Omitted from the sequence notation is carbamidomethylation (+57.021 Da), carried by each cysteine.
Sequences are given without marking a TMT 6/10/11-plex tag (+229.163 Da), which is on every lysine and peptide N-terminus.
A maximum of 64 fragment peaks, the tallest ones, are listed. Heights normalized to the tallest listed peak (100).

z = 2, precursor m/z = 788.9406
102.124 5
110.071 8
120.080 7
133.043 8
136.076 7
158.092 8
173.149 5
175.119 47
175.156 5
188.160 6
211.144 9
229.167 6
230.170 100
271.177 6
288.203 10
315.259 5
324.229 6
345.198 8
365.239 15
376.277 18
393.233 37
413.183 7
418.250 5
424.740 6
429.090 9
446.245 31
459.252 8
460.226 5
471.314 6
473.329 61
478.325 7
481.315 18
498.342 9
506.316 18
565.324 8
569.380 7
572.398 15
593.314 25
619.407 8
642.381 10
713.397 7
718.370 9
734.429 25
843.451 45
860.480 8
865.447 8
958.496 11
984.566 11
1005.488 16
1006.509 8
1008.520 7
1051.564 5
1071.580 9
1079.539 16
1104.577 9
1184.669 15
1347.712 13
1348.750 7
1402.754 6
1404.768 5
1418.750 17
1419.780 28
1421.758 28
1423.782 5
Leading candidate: YLLDNCAPLLR (99%)
Chemical formula: C68[13C]4H118N17[15N]O19S
Precursor mass error: +1.3 ppm
Share of listed intensity explained: 49%
Backbone bonds with an ion: 8 of 10
Neutral mass: 1575.867 Da
Residues whose order the peaks leave open: N5-C6, P8-L9
Peak identities: y1 = 175.119, y2 = 288.203, y4 = 498.342, y5 = 569.380, y7 = 843.451, y8 = 958.496, y9 = 1071.580, y10 = 1184.669, b1 = 393.233, b2 = 506.316, b3 = 619.407, b4 = 734.429, b6 = 1008.520, b7 = 1079.539, b10 = 1402.754, y1-NH3 = 158.092, y2-NH3 = 271.177, y4-NH3 = 481.315, a1 = 365.239, a2 = 478.325, internal PLL = 324.229, imm(C(cam)) = 133.043, imm(Y) = 136.076, intact tag = 230.170

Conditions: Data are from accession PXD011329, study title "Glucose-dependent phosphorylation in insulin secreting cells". The sample was sourced from Rattus norvegicus. The sample: strain: INS-1E; material: cell lysate; medium: Krebs-Ringer bicarbonate HEPES buffer; multiplexed conditions: high glucose 16.7 mM and low glucose 2.5 mM at 5, 30 and 60 min. Enzymatic digestion was performed using trypsin. Instrument used: LTQ Orbitrap Elite.